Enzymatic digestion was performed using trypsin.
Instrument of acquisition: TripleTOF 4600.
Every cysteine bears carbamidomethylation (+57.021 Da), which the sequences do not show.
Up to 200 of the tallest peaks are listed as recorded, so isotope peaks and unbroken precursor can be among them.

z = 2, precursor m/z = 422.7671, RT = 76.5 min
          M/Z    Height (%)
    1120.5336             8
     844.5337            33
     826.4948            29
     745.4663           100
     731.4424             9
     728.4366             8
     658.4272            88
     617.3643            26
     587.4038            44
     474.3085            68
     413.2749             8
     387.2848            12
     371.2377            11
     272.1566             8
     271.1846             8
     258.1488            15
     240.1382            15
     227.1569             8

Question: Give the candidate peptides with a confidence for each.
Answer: VSALSVLR - high

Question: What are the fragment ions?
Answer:
y_7 745.4663
y_6 658.4272
y_4 474.3085
b_3-H2O 240.1382
b_3 258.1488
internal LSVL 413.2749
y_7-NH3 728.4366

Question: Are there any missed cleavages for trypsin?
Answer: Missed cleavages: none.

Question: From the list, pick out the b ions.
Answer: b3.